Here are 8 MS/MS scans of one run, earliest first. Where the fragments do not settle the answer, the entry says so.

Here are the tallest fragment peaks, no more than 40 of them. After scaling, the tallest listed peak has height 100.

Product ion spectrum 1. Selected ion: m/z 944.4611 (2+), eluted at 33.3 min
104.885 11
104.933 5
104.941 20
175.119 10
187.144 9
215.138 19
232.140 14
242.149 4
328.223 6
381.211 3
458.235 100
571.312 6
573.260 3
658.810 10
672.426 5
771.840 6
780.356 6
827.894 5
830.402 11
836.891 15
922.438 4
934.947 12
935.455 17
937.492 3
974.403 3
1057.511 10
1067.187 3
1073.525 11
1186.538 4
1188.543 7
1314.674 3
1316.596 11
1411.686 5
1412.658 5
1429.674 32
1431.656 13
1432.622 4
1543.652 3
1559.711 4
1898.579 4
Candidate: TLLQDGADKDEKDPEGR selected as M+1
Confidence: 0.99
PTMs: none
Theoretical neutral mass: 1885.9017 Da
Backbone bonds with an ion: 12 of 16
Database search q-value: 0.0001
Neutral mass: 1886.908 Da (M+1 peak)
Residues the ladder does not order: T1-L2, G6-A7, K9-D10, P14-E15
Annotation: 175.119 = y1 | 232.140 = y2 | 458.235 = y4 | 573.260 = y5 | 830.402 = y7 | 1073.525 = y9 | 1188.543 = y10 | 1316.596 = y12 | 658.810 = y12++ | 1431.656 = y13 | 1559.711 = y14 | 780.356 = y14++ | 836.891 = y15++ | 215.138 = b2 | 328.223 = b3 | 571.312 = b5 | 1057.511 = b10 | 1186.538 = b11 | 1314.674 = b12 | 1429.674 = b13 | 771.840 = y14-NH3++ | 827.894 = y15-H2O++ | 1411.686 = b13-H2O | 1412.658 = b13-NH3 | 187.144 = a2 | 934.947 = parent-H2O++ | 935.455 = parent-NH3++ | 242.149 = internal LQ

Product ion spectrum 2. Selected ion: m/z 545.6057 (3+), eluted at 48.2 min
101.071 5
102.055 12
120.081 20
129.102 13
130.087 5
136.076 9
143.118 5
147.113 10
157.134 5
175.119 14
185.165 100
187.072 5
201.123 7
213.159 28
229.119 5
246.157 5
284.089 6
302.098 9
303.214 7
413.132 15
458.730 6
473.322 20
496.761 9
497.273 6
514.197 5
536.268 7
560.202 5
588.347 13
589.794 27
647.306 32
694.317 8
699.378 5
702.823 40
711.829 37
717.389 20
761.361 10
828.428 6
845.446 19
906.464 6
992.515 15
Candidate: LVEN(+0.98)GEFQEDGIRK
Confidence: 0.99
PTMs: deamidation on N4
Theoretical neutral mass: 1633.7948 Da
Backbone bonds with an ion: 11 of 13
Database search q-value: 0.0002
Neutral mass: 1633.795 Da
Residues the ladder does not order: G5-E6, G11-I12
Annotation: 147.113 = y1 | 303.214 = y2 | 473.322 = y4 | 588.347 = y5 | 717.389 = y6 | 845.446 = y7 | 992.515 = y8 | 496.761 = y8++ | 589.794 = y10++ | 647.306 = y11++ | 711.829 = y12++ | 761.361 = y13++ | 213.159 = b2 | 129.102 = y1-H2O | 130.087 = y1-NH3 | 699.378 = y6-H2O | 828.428 = y7-NH3 | 702.823 = y12-H2O++ | 185.165 = a2 | 187.072 = internal GE | 201.123 = internal VE-CO | 229.119 = internal VE | 284.089 = internal EN(+0.98)G-H2O | 302.098 = internal EN(+0.98)G | 101.071 = imm Q | 102.055 = imm E | 120.081 = imm F

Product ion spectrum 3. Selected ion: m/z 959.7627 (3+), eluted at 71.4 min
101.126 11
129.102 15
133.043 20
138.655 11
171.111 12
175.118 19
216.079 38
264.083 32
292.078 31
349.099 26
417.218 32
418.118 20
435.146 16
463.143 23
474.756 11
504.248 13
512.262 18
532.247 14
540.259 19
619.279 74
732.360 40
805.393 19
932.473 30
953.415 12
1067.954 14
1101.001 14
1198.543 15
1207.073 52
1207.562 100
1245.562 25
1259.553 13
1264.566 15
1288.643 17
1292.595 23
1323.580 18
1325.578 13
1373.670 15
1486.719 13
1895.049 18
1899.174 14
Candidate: C(+57.02)MGNPDADEDNAVLKAEQDAQVGQGSR selected as M+2
Confidence: 0.90
PTMs: carbamidomethylation on C1
Theoretical neutral mass: 2874.2508 Da
Backbone bonds with an ion: 7 of 26
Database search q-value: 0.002
Neutral mass: 2876.266 Da (M+2 peak)
Residues the ladder does not order: C1-M2, P5-L14, A16-V22, G23-S26
Annotation: 175.118 = y1 | 504.248 = y5 | 1245.562 = y12 | 1373.670 = y13 | 1207.073 = y23++ | 1292.595 = y25++ | 292.078 = b2 | 349.099 = b3 | 463.143 = b4 | 1198.543 = y23-NH3++ | 133.043 = a1 | 264.083 = a2 | 435.146 = a4 | 953.415 = parent-NH3+++

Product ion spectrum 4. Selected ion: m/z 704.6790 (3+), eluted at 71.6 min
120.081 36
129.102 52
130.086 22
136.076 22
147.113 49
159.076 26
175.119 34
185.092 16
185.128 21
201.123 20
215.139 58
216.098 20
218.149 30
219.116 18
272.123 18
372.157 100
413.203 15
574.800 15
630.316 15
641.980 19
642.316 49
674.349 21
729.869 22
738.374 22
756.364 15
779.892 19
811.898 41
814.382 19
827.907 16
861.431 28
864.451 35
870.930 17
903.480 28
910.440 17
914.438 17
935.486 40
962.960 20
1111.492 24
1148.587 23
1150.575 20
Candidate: GEPSLDTSVIDNSSEEKFR selected as M+2
Confidence: 0.30
Alternative assignments: GEPSLDTSVIDN(+0.98)SSEEKFR selected as M+1 (prob. 0.20); TNEIMATQISERDEYALK (prob. 0.15)
Neutral mass: 2111.015 Da (M+2 peak)
Annotation, assuming the first: 175.119 = y1 | 1111.492 = y9 | 756.364 = y13++ | 641.980 = y17+++ | 861.431 = y15-H2O++ | 159.076 = a2 | 120.081 = imm F | 642.316 = y17+++ M+1

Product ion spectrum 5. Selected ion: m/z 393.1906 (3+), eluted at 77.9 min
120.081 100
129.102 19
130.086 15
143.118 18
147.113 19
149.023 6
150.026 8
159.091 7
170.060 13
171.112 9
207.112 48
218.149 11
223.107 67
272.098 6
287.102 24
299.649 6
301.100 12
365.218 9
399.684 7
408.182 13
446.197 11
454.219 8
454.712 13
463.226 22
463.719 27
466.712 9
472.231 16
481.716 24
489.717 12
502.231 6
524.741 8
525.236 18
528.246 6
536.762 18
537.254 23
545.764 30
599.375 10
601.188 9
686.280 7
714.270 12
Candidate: SFQAELVFAK + a calcium ion in place of two protons (+37.947 Da) (site open)
Confidence: 0.90
Neutral mass: 1176.550 Da
Annotation: 147.113 = y1 | 218.149 = y2 | 365.218 = y3 | 472.231 = y8++ | 545.764 = y9++ | 601.188 = b5 | 714.270 = b6 | 129.102 = y1-H2O | 130.086 = y1-NH3 | 399.684 = y7-NH3++ | 463.226 = y8-H2O++ | 463.719 = y8-NH3++ | 536.762 = y9-H2O++ | 537.254 = y9-NH3++ | 207.112 = a2 | 686.280 = a6 | 120.081 = imm F

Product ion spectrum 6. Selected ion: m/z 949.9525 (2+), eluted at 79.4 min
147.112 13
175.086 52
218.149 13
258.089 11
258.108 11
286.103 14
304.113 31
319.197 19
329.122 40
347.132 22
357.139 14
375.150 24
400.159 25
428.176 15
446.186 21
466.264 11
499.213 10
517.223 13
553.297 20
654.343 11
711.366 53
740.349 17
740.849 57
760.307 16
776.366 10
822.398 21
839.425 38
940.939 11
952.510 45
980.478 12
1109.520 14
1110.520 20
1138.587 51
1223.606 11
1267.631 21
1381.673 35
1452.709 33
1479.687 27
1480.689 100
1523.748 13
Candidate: STDAAANEWLQGTSFTAK selected as M+1
Confidence: 0.99
PTMs: none
Theoretical neutral mass: 1896.8854 Da
Backbone bonds with an ion: 15 of 17
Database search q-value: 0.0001
Neutral mass: 1897.890 Da (M+1 peak)
Residues the ladder does not order: S1-D3
Annotation: 147.112 = y1 | 218.149 = y2 | 319.197 = y3 | 466.264 = y4 | 553.297 = y5 | 654.343 = y6 | 711.366 = y7 | 839.425 = y8 | 952.510 = y9 | 1138.587 = y10 | 1267.631 = y11 | 1381.673 = y12 | 1452.709 = y13 | 1523.748 = y14 | 304.113 = b3 | 375.150 = b4 | 446.186 = b5 | 517.223 = b6 | 760.307 = b8 | 822.398 = y8-NH3 | 286.103 = b3-H2O | 357.139 = b4-H2O | 428.176 = b5-H2O | 499.213 = b6-H2O | 940.939 = parent-NH3++ | 258.108 = internal DAA

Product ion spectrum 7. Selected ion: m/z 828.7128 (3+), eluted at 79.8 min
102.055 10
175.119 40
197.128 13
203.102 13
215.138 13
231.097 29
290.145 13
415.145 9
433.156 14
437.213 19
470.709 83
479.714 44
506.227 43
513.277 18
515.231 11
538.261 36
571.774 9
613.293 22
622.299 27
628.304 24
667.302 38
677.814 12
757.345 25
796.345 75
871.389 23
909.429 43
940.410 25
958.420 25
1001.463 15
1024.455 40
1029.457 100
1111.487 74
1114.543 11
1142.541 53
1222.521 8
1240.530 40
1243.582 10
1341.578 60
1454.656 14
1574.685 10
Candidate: RGDLADENSALTESDIEETFDR selected as M+1
Confidence: 0.99
PTMs: none
Theoretical neutral mass: 2482.1096 Da
Backbone bonds with an ion: 17 of 21
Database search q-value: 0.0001
Neutral mass: 2483.117 Da (M+1 peak)
Residues the ladder does not order: R1-A5
Annotation: 175.119 = y1 | 290.145 = y2 | 437.213 = y3 | 538.261 = y4 | 667.302 = y5 | 796.345 = y6 | 909.429 = y7 | 1024.455 = y8 | 1111.487 = y9 | 1240.530 = y10 | 1341.578 = y11 | 1454.656 = y12 | 513.277 = b5 | 628.304 = b6 | 757.345 = b7 | 871.389 = b8 | 958.420 = b9 | 479.714 = b9++ | 1029.457 = b10 | 515.231 = b10++ | 1142.541 = b11 | 571.774 = b11++ | 1243.582 = b12 | 622.299 = b12++ | 1574.685 = b15 | 1222.521 = y10-H2O | 940.410 = b9-H2O | 470.709 = b9-H2O++ | 506.227 = b10-H2O++ | 613.293 = b12-H2O++ | 677.814 = b13-H2O++ | 1001.463 = a10 | 1114.543 = a11 | 197.128 = internal LT-H2O | 203.102 = internal TE-CO | 215.138 = internal LT | 231.097 = internal TE | 433.156 = internal TESD | 102.055 = imm E

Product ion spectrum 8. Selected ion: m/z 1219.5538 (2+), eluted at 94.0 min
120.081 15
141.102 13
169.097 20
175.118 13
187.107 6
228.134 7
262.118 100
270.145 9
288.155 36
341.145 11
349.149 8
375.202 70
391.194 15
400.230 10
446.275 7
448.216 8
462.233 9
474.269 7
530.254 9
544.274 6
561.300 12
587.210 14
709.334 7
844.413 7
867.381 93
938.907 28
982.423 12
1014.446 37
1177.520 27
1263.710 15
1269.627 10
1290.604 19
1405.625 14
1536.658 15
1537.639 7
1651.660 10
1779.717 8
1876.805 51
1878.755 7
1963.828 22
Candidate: FNIVSPGADMDIYFPYTDTDR selected as M+1
Confidence: 0.99
PTMs: none
Theoretical neutral mass: 2436.0944 Da
Backbone bonds with an ion: 12 of 20
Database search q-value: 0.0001
Neutral mass: 2437.093 Da (M+1 peak)
Residues the ladder does not order: F1-N2, P6-D9, P15-D18, T19-D20
Annotation: 175.118 = y1 | 391.194 = y3 | 867.381 = y7 | 1014.446 = y8 | 1177.520 = y9 | 1290.604 = y10 | 1405.625 = y11 | 1536.658 = y12 | 1876.805 = y16 | 938.907 = y16++ | 1963.828 = y17 | 982.423 = y17++ | 262.118 = b2 | 375.202 = b3 | 474.269 = b4 | 561.300 = b5 | 544.274 = b5-NH3 | 446.275 = a4 | 169.097 = internal VS-H2O | 187.107 = internal VS | 228.134 = internal NI | 341.145 = internal PGAD | 587.210 = internal PGADMD | 120.081 = imm F

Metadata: The specimen is from Marchantia polymorpha. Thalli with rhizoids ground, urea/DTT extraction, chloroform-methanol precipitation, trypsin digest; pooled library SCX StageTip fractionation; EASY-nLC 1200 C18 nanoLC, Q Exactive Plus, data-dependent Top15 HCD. Experimental condition: run type: fraction series; material: thallus with rhizoids; pooled conditions: Tak-1, Tak-2, Mpfer-1, Mpmri-1; extract: strong cation exchange fractionation; fraction: SCX fraction 6. The digest was prepared with trypsin. Acquisition details: instrument Q Exactive Plus, fragmentation HCD.